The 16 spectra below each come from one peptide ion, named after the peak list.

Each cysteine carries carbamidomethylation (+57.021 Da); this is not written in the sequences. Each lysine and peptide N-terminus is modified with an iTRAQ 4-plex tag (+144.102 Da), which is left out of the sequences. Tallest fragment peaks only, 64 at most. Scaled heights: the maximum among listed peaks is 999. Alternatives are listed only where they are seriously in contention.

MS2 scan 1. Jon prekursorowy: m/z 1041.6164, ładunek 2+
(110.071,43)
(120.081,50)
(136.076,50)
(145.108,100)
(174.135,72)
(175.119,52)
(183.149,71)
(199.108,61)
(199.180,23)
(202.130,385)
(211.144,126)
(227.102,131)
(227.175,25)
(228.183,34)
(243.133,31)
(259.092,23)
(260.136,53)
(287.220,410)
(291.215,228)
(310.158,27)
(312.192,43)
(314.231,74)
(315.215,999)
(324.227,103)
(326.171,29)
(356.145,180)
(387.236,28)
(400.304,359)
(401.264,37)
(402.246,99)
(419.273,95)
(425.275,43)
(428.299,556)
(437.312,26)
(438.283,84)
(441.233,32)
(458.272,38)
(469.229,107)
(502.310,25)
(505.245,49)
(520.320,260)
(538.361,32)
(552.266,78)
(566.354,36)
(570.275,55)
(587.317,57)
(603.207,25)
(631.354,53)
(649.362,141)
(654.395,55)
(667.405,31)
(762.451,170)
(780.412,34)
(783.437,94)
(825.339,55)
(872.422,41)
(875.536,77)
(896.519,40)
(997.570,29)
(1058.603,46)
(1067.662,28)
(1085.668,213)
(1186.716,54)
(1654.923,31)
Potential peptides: {"GLLPEELTPLILETQK": 0.99}
Modifications: only the fixed ones
Annotated peaks:
mz,ion
315.22,b2
428.30,b3
287.22,a2
202.13,b1
400.30,a3
520.32,y3
291.22,y1
1085.67,y8
356.15,internal PEE
762.45,y5
649.36,y4
227.10,internal PE
211.14,internal LP
469.23,internal LPEE
324.23,internal LLP
145.11,whole tag
402.25,y2-NH3
419.27,y2
783.44,b6
875.54,y6
174.14,a1
183.15,internal LP-CO
199.11,internal TP
654.40,b5
570.28,internal PEELT
1186.72,y9
631.35,y4-H2O
425.28,internal LTPL
312.19,internal LTP
896.52,b7
401.26,y2-H2O
566.35,internal PLILE
441.23,internal ELTP
243.13,internal EL
667.41,internal PLILET
997.57,b8
1067.66,y8-H2O
437.31,internal PLIL
227.18,internal LL
502.31,y3-H2O
259.09,internal EE
199.18,internal LL-CO

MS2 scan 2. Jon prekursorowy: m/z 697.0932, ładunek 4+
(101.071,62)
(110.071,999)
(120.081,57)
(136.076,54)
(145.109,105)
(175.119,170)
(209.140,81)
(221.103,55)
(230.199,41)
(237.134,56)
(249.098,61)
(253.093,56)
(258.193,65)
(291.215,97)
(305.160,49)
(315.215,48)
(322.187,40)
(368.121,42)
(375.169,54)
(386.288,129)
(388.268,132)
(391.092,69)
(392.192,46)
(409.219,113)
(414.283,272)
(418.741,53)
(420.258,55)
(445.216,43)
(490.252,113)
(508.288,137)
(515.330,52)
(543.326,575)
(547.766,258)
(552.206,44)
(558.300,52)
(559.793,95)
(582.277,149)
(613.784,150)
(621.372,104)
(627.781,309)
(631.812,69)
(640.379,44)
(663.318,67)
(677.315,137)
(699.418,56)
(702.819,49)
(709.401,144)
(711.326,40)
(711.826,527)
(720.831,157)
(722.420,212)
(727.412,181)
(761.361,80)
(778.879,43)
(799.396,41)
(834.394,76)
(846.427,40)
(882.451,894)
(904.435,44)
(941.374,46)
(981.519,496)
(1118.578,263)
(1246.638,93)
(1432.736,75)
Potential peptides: {"LGVEPSHDDCVSVQHVCTIVSFR": 0.99}
Modifications: only the fixed ones
Annotated peaks:
mz,ion
110.07,imm. H
882.45,y7
543.33,b4
711.83,b12-H2O^2+
981.52,y8
627.78,b10^2+
414.28,b3
1118.58,y9
547.77,b9^2+
722.42,y6
727.41,b6
175.12,y1
720.83,b12^2+
709.40,b6-H2O
508.29,y4
677.32,b11^2+
386.29,a3
409.22,y3
490.25,b8^2+
145.11,whole tag
621.37,y5
559.79,y9^2+
1246.64,y10
209.14,internal HV-CO
761.36,b13-H2O^2+
834.39,b14^2+
1432.74,y12
391.09,internal DDC
258.19,b1
101.07,imm. Q
120.08,imm. F
699.42,a6
253.09,internal HD
237.13,internal HV
375.17,internal CTI
515.33,a4
305.16,y2-NH3
315.22,b2
392.19,y3-NH3
552.21,internal PSHDD
640.38,b5
368.12,internal HDD
230.20,a1
846.43,y14^2+
322.19,y2

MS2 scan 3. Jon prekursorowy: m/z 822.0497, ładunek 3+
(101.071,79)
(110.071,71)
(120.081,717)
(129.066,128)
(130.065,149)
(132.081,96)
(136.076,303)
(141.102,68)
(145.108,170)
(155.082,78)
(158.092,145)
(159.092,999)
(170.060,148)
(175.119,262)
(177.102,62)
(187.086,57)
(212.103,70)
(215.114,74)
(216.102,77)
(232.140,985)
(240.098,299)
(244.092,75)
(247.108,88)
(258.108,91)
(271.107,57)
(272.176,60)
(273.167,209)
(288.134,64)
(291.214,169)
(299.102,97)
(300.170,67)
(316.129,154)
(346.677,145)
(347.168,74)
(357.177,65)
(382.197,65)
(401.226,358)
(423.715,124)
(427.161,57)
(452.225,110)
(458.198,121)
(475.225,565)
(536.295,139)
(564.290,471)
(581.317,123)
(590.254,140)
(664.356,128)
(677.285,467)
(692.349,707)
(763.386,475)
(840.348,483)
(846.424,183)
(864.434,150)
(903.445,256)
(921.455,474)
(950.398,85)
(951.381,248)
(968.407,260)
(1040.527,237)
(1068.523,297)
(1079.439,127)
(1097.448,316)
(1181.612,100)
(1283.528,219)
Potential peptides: {"QQYQATGFLWEQYSDQDGR": 0.99}
Modifications: only the fixed ones
Annotated peaks:
mz,ion
159.09,imm. W
232.14,y2
120.08,imm. F
692.35,b4
475.23,y4
840.35,y7
763.39,b5
921.46,b7
564.29,b3
677.29,y6
401.23,b2
1097.45,y9
136.08,imm. Y
240.10,internal EQ-H2O
1068.52,b8
175.12,y1
968.41,y8
903.45,b7-H2O
951.38,y8-NH3
1040.53,a8
1283.53,y10
273.17,b1
846.42,b6-H2O
145.11,whole tag
316.13,internal WE
864.43,b6
158.09,y1-NH3
590.25,y5
536.30,a3
664.36,a4
1079.44,y9-H2O
458.20,y4-NH3
1181.61,b9
258.11,internal EQ
950.40,y8-H2O
101.07,imm. Q
244.09,internal DQ
347.17,y3
215.11,y2-NH3
300.17,internal LW
288.13,internal WE-CO
272.18,internal LW-CO

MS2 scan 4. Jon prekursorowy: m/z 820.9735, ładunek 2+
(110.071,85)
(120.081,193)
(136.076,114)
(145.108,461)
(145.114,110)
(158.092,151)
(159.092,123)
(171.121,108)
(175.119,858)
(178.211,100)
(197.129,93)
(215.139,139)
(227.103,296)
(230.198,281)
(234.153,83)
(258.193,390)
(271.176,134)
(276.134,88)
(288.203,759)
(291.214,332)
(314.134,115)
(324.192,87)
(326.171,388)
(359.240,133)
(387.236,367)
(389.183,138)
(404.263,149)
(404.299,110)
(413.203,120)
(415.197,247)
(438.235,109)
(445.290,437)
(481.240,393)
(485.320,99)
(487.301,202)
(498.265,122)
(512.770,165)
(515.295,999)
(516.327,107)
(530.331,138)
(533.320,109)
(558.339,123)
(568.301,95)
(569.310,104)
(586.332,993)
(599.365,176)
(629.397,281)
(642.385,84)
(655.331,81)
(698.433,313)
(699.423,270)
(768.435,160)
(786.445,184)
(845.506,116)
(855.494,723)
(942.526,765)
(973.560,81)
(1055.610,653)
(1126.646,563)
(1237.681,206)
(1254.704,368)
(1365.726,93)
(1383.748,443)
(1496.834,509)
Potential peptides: {"LEQALSPEVLELR": 0.99}
Modifications: only the fixed ones
Annotated peaks:
mz,ion
515.30,b3
586.33,b4
175.12,y1
942.53,y8
288.20,y2
855.49,y7
1055.61,y9
1126.65,y10
145.11,whole tag
1383.75,y12
258.19,b1
326.17,internal PEV
1254.70,y11
387.24,b2
227.10,internal PE
629.40,y5
230.20,a1
699.42,b5
1237.68,y11-NH3
487.30,a3
786.45,b6
768.44,b6-H2O
158.09,y1-NH3
530.33,y4
271.18,y2-NH3
359.24,a2
558.34,a4
498.27,b3-NH3
413.20,internal SPEV
314.13,internal SPE
569.31,b4-NH3
568.30,internal PEVLE
1365.73,y12-H2O

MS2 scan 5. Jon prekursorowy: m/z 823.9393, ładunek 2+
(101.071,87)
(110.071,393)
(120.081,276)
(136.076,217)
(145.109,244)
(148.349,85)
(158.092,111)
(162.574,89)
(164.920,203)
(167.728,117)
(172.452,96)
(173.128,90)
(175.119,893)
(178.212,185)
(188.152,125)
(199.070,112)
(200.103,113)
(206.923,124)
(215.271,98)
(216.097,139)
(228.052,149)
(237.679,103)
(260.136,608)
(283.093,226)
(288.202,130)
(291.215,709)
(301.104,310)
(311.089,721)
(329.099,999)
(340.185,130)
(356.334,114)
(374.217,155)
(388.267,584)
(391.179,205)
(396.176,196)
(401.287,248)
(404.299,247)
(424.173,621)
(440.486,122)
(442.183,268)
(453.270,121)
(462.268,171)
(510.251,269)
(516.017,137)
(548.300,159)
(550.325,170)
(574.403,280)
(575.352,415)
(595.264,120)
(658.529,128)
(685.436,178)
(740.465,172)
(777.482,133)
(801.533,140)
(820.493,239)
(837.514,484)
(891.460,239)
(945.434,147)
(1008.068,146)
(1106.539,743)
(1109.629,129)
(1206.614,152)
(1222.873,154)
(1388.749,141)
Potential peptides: {"DMFGSQPPLELIR": 0.99}
Modifications: only the fixed ones
Annotated peaks:
mz,ion
175.12,y1
260.14,b1
837.51,y7
120.08,imm. F
510.25,a3
401.29,y3
145.11,whole tag
820.49,y7-NH3
391.18,b2
740.47,y6
550.33,internal PPLEL
288.20,y2
340.19,internal PLE
1109.63,y10
453.27,internal PLEL
595.26,b4
158.09,y1-NH3
101.07,imm. Q

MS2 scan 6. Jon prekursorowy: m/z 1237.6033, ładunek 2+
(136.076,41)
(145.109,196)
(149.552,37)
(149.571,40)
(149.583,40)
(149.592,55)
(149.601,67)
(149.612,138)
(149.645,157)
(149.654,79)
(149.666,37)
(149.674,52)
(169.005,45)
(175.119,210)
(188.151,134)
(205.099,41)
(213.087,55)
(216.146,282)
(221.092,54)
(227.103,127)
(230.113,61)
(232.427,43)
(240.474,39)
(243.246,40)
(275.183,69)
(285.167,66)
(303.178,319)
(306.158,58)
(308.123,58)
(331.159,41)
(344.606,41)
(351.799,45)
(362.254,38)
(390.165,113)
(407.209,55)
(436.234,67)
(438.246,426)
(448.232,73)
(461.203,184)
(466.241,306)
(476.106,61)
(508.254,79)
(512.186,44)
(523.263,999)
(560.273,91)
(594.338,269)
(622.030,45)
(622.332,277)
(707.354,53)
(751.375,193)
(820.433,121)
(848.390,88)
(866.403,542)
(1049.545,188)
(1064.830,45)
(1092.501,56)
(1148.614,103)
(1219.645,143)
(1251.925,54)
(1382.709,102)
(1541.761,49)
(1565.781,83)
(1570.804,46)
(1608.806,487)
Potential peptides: {"ASYGVEDPEYAVTQLAQTTMR": 0.99}
Modifications: only the fixed ones
Annotated peaks:
mz,ion
523.26,b4
866.40,b7
1608.81,y14
438.25,a3
303.18,b2
466.24,b3
216.15,b1
622.33,b5
594.34,a5
175.12,y1
145.11,whole tag
751.38,b6
1049.55,y9
461.20,internal PEYA
1219.65,y11
188.15,a1
227.10,internal PE
820.43,y7
390.17,internal PEY
1148.61,y10
1382.71,y12
560.27,internal PEYAV
848.39,b7-H2O
508.25,y4
448.23,b3-H2O
275.18,a2
285.17,b2-H2O
230.11,internal TQ
306.16,y2
308.12,internal SYG
1092.50,b9
407.21,y3
213.09,internal DP
221.09,internal YG
707.35,y6
136.08,imm. Y
331.16,internal QTT

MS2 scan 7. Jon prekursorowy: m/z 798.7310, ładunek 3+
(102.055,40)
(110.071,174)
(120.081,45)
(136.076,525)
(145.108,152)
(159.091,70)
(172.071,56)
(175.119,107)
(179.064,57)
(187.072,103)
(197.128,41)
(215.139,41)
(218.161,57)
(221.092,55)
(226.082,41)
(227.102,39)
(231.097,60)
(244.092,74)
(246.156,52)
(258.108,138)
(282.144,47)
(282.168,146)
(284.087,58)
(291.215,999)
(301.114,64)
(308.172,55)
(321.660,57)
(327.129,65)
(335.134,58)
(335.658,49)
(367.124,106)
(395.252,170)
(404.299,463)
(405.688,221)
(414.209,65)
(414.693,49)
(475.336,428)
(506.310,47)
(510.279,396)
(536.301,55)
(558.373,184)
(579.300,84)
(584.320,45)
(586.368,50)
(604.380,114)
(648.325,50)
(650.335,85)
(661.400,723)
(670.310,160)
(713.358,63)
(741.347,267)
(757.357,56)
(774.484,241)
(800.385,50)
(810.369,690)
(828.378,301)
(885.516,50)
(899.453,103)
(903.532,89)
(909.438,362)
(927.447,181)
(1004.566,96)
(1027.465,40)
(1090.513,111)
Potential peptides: {"HIDCASVYGNETEIGEALK": 0.99}
Modifications: only the fixed ones
Annotated peaks:
mz,ion
291.22,y1
661.40,y5
810.37,b6-H2O
136.08,imm. Y
404.30,y2
475.34,y3
510.28,b3
909.44,b7-H2O
828.38,b6
741.35,b5
774.48,y6
405.69,b6-H2O^2+
927.45,b7
110.07,imm. H
395.25,b2
670.31,b4
145.11,whole tag
282.17,b1
258.11,internal GEA
604.38,y4
1090.51,b8
899.45,a7
187.07,internal GE
1004.57,y8
903.53,y7
244.09,internal NE
301.11,internal GNE
231.10,internal ET
335.13,internal YGN
172.07,internal GN
221.09,internal YG
800.39,a6
586.37,y4-H2O
885.52,y7-H2O
335.66,b4^2+
414.69,b6^2+
226.08,internal NE-H2O
102.06,imm. E

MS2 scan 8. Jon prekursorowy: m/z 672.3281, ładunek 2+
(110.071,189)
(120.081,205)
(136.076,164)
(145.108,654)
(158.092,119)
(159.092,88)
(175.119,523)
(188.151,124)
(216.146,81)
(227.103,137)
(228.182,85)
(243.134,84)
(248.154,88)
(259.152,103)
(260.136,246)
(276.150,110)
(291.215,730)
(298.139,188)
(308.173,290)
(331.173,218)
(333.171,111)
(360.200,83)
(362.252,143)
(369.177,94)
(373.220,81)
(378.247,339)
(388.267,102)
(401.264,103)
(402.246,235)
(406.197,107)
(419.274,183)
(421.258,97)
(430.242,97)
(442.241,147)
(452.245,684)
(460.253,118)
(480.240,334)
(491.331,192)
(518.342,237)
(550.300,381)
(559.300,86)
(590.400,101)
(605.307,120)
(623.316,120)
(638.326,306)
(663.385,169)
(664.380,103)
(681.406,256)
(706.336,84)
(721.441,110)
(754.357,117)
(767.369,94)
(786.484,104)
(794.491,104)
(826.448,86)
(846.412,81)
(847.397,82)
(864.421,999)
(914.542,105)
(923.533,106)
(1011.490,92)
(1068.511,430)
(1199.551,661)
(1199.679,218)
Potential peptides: {"MGFPEAASSFR": 0.99}
Modifications: only the fixed ones
Annotated peaks:
mz,ion
864.42,y8
452.25,a3
145.11,whole tag
175.12,y1
1068.51,y10
480.24,b3
638.33,y6
120.08,imm. F
298.14,internal PEA
158.09,y1-NH3
333.17,b2
276.15,b1
767.37,y7
369.18,internal PEAA
1011.49,y9
248.15,a1
706.34,b5
847.40,y8-NH3
846.41,y8-H2O

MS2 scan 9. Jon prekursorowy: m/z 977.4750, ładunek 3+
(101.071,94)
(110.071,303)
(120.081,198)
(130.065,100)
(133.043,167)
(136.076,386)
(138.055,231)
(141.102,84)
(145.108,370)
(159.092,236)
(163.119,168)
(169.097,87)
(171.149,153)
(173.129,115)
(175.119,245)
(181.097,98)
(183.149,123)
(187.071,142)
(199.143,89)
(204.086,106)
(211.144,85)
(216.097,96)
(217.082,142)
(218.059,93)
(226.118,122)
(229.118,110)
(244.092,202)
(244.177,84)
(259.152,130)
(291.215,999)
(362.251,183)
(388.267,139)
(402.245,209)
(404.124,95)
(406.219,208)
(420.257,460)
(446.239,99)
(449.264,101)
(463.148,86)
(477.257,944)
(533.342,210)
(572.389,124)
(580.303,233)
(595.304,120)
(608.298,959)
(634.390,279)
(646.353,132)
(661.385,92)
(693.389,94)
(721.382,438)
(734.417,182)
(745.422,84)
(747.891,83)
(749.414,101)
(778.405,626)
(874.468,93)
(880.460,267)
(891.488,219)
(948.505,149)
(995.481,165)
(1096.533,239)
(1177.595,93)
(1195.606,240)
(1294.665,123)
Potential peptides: {"NFAMIGLGCGEGGEVVVTDMDTIEK": 0.99}
Modifications: only the fixed ones
Annotated peaks:
mz,ion
291.22,y1
608.30,b4
477.26,b3
778.41,b6
420.26,y2
721.38,b5
145.11,whole tag
634.39,y4
880.46,y6
1195.61,y9
1096.53,y8
580.30,a4
891.49,b7
533.34,y3
402.25,y2-H2O
406.22,b2
244.09,internal GEG
120.08,imm. F
133.04,imm. C(cam)
995.48,y7
171.15,internal VV-CO
948.51,b8
217.08,internal TD
187.07,internal GE
259.15,b1
1294.67,y10
229.12,internal EV
749.41,y5
449.26,a3
404.12,internal GCGE
693.39,a5
1177.60,y9-H2O
874.47,b7-NH3
218.06,internal GC
199.14,internal VV
463.15,internal TDMD

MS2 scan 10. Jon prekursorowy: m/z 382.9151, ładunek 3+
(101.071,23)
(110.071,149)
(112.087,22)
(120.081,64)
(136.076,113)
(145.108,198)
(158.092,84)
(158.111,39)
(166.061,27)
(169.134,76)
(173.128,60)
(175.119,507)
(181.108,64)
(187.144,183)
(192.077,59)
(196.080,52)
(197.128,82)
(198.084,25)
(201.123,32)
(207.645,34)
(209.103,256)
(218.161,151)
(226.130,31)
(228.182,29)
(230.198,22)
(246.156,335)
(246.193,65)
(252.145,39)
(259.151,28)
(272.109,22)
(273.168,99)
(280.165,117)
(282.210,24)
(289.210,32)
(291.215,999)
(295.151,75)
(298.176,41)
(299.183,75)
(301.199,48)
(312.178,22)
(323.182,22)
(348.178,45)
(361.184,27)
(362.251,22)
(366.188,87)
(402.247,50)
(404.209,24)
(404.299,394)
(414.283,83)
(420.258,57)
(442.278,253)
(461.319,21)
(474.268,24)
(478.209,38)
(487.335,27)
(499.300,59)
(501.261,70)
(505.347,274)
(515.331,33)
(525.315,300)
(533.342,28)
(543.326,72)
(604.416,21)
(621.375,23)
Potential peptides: {"TPVTVTLK": 0.99}
Modifications: only the fixed ones
Annotated peaks:
mz,ion
291.22,y1
404.30,y2
246.16,b1
525.32,b4-H2O
505.35,y3
442.28,b3
145.11,whole tag
218.16,a1
280.17,internal PVT-H2O
414.28,a3
197.13,internal PV
169.13,internal PV-CO
543.33,b4
173.13,internal VT-CO
301.20,y7^3+
298.18,internal PVT
515.33,a4
201.12,internal VT
487.34,y3-H2O
604.42,y4

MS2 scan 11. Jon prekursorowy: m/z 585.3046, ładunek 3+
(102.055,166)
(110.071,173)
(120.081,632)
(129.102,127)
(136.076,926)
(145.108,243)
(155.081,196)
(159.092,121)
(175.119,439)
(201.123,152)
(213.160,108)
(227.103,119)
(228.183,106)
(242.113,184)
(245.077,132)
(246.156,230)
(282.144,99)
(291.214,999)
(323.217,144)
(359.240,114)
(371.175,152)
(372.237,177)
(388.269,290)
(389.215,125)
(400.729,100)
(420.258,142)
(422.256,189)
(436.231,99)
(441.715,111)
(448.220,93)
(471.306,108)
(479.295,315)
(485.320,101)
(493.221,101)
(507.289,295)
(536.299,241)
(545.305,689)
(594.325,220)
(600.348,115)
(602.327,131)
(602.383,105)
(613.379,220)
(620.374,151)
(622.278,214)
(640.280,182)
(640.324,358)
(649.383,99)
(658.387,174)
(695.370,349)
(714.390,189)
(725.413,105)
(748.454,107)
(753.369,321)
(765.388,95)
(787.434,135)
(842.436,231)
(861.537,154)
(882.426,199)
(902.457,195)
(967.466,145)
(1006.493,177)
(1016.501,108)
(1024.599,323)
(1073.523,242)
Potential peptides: {"CTSFLVDELGVVDR": 0.90}
Modifications: only the fixed ones
Annotated peaks:
mz,ion
545.31,y5
120.08,imm. F
175.12,y1
753.37,b5
145.11,whole tag
622.28,b4-H2O
902.46,y8
640.28,b4
658.39,y6
102.06,imm. E
967.47,b7
787.43,y7
389.22,y3
493.22,b3

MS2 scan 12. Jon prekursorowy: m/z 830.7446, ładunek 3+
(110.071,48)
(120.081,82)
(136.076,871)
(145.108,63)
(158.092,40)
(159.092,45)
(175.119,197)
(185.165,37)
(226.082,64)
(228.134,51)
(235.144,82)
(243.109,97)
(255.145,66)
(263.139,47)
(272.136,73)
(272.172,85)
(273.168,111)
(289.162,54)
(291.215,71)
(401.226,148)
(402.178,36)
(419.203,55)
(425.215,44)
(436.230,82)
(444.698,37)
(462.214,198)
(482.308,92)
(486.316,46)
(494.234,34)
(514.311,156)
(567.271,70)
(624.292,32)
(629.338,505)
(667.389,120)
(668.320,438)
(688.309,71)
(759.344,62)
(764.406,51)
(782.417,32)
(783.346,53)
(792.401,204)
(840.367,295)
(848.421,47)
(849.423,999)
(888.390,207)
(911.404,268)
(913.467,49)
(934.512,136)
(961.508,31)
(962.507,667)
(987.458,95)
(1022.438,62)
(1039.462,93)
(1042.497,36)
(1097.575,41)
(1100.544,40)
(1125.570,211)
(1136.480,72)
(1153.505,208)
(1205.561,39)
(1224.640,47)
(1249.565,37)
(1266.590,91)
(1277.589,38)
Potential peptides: {"QQLDYGIYVINQAGDTMFNR": 0.99}
Modifications: only the fixed ones
Annotated peaks:
mz,ion
849.42,b6
136.08,imm. Y
962.51,b7
629.34,b4
668.32,y5
840.37,y7
911.40,y8
1125.57,b8
1153.51,y10
792.40,b5
175.12,y1
514.31,b3
401.23,b2
934.51,a7
273.17,b1
243.11,internal NQ
1039.46,y9
1266.59,y11
235.14,internal YV-CO
120.08,imm. F
436.23,y3
272.14,y2-NH3
1136.48,y10-NH3
567.27,y4
145.11,whole tag
1022.44,y9-NH3
419.20,y3-NH3
289.16,y2
783.35,y6
228.13,internal IN
764.41,a5
263.14,internal YV
1224.64,b9
486.32,a3
1097.58,a8
158.09,y1-NH3
1249.57,y11-NH3

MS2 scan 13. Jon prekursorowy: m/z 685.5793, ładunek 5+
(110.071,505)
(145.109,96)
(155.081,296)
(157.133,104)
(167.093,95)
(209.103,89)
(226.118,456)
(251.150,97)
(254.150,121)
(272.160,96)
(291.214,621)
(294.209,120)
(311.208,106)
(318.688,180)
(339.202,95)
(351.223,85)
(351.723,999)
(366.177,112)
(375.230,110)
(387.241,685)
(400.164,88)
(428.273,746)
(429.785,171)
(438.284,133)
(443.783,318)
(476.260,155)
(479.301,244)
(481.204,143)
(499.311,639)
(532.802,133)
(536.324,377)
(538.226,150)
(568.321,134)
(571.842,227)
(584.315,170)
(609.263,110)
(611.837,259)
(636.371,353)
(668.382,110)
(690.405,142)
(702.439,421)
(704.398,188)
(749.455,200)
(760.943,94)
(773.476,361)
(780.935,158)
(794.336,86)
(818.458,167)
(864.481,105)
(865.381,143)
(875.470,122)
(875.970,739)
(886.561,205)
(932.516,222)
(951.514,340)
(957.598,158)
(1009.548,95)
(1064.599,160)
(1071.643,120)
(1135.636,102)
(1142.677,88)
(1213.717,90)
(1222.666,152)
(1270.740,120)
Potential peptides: {"KVADALANAAGHLDDLPGALSALSDLHAHK": 0.99}
Modifications: only the fixed ones
Annotated peaks:
mz,ion
351.72,b4^2+
428.27,y2
875.97,b15^2+
387.24,b5^2+
499.31,y3
291.21,y1
110.07,imm. H
226.12,internal PGA
702.44,b4
536.32,b8^2+
773.48,b5
636.37,y4
951.51,y7
443.78,b6^2+
155.08,internal PG
611.84,y10^2+
479.30,b7^2+
571.84,b9^2+
932.52,b16^2+
886.56,b6
749.46,y5
704.40,b12^2+
318.69,y4^2+
584.32,b15^3+
818.46,b14^2+
1064.60,y8
780.94,y14^2+
957.60,b7
476.26,y7^2+
1222.67,y10
481.20,internal HLDD
568.32,y9^2+
532.80,y8^2+
254.15,internal ALS-H2O
294.21,b3^2+
1071.64,b8
1270.74,b11
366.18,internal HLD
668.38,y11^2+
375.23,y5^2+
864.48,y6
1135.64,y9
251.15,internal HL
145.11,whole tag
272.16,internal ALS
1009.55,b18^2+
339.20,internal LPGA
760.94,b13^2+
1213.72,b10
209.10,internal HA
1142.68,b9

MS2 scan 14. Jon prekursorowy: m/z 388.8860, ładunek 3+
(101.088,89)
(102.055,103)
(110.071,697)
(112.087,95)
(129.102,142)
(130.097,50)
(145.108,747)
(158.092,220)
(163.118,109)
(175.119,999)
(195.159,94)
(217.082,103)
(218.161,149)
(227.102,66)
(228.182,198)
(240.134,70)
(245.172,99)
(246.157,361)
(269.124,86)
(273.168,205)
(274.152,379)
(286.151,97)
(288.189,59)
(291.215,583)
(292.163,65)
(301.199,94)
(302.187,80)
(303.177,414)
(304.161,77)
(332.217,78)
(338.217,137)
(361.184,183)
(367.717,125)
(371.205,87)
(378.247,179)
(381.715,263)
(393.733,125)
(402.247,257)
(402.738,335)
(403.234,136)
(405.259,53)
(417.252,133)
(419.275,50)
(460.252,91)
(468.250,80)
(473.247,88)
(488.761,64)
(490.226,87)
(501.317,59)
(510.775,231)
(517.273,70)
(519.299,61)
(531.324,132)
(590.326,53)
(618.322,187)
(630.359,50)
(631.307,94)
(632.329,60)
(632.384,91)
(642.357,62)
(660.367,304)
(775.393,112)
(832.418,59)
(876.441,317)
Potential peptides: {"TDEKVER": 0.99}
Modifications: only the fixed ones
Annotated peaks:
mz,ion
175.12,y1
145.11,whole tag
246.16,b1
402.74,y5^2+
381.72,b4^2+
158.09,y1-NH3
361.18,b2
218.16,a1
338.22,y4^2+
403.23,y3
393.73,y5-H2O^2+
102.06,imm. E
286.15,y2-H2O
112.09,imm. R-NH3
460.25,y6^2+
490.23,b3
304.16,y2
517.27,internal DEK
501.32,internal EKV
630.36,internal EKVE

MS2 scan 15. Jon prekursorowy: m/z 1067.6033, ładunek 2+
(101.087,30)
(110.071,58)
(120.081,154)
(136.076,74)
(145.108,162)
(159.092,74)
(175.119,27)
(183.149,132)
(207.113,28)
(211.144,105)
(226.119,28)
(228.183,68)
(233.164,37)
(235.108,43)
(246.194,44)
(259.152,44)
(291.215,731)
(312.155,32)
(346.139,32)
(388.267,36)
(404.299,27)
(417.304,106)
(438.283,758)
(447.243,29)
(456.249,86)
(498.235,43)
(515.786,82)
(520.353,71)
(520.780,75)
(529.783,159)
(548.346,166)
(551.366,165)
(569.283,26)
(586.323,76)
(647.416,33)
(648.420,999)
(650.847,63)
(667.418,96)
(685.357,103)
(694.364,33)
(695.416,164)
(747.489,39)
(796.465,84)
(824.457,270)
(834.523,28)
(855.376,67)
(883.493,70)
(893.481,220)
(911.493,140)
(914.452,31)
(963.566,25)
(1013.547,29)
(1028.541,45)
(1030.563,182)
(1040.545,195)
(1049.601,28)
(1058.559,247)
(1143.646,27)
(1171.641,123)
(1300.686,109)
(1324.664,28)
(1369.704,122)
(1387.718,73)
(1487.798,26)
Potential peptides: {"KMFESFIESVPLFK": 0.99}
Modifications: only the fixed ones
Annotated peaks:
mz,ion
648.42,y4
438.28,y2
291.22,y1
824.46,b4
1058.56,b6
893.48,b5-H2O
1040.55,b6-H2O
1030.56,a6
548.35,b2
551.37,y3
695.42,b3
145.11,whole tag
120.08,imm. F
911.49,b5
183.15,internal PL-CO
1171.64,b7
1369.70,b9-H2O
1300.69,b8
417.30,b1
211.14,internal PL
685.36,b9-H2O^2+
667.42,a3
796.47,a4
586.32,b7^2+
1387.72,b9
520.35,a2
883.49,a5
650.85,b8^2+
235.11,internal SF
747.49,y5
694.36,b9^2+
207.11,internal SF-CO
834.52,y6
1143.65,a7
963.57,y7

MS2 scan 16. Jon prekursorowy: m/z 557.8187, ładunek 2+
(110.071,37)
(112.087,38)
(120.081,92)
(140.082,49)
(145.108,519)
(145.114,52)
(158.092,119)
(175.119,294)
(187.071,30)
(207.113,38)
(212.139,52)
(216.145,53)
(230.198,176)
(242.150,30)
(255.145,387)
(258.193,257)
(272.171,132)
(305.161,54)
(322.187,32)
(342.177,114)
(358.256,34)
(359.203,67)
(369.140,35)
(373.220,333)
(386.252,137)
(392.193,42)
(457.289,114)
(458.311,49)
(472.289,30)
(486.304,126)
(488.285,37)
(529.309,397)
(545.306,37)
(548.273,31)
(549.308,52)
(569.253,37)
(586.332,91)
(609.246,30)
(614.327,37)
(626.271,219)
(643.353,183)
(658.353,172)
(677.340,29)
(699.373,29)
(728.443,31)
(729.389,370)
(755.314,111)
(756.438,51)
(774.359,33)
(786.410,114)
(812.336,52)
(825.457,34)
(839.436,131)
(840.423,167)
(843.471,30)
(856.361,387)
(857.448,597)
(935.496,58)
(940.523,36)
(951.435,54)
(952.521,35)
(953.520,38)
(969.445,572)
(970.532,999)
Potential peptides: {"LQAEGLSPR": 0.99}
Modifications: only the fixed ones
Annotated peaks:
mz,ion
857.45,y8
145.11,whole tag
529.31,y5
255.15,y2-NH3
729.39,y7
175.12,y1
258.19,b1
643.35,b5
230.20,a1
658.35,y6
840.42,y8-NH3
386.25,b2
272.17,y2
839.44,y8-H2O
158.09,y1-NH3
457.29,b3
342.18,y3-NH3
586.33,b4
359.20,y3
549.31,precursor-NH3^2+
756.44,b6
112.09,imm. R-NH3
940.52,b8
825.46,b7-H2O
358.26,a2
728.44,a6
843.47,b7
472.29,y4
187.07,internal EG

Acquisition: Derived from Mus musculus. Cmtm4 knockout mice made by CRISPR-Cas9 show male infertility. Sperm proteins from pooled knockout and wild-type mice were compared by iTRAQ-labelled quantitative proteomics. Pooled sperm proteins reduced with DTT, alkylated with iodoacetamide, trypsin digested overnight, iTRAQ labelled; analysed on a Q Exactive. Sample details: material: sperm; itraq mix: Cmtm4 knockout and wild type. Protein digestion was performed with trypsin. These spectra were measured on Q Exactive.